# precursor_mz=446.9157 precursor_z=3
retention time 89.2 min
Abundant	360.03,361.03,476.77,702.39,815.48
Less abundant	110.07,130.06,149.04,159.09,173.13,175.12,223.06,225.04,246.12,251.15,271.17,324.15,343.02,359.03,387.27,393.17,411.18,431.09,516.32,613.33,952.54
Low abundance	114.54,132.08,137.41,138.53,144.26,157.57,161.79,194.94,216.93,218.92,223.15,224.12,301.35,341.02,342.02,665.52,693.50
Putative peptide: LSWHLWEVLR
Confidence in the match: 99%
Lower-ranked matches: none
Mods: none; Chemical formula: C65H95N17O14; Monoisotopic mass: 1337.7244 Da; Mass error: +0.6 ppm; Explained intensity: 56%; From protein: Nuclear pore complex protein Nup98-Nup96 (NUP98, P52948); Precursor neutral mass: 1337.725 Da; Residues whose order the peaks leave open: S2-W3, V8-L9
Fragment matches:
110.07: H immonium
159.09: W immonium
173.13: a2
175.12: y1
223.15: internal HL-CO
251.15: internal HL
271.17: y2-NH3
324.15: internal WH
387.27: y3
393.17: internal SWH-H2O
411.18: internal SWH
476.77: y7(2+)
516.32: y4
613.33: y9(2+)
702.39: y5
815.48: y6
952.54: y7

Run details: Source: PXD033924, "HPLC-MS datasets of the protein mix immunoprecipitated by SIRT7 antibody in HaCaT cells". The origin of the sample is Homo sapiens. Recorded for this sample: strain: HaCaT; material: keratinocyte cell lysate; medium: DMEM with 10% fetal bovine serum. The proteins underwent trypsin digestion. Acquisition: HCD on Orbitrap Fusion.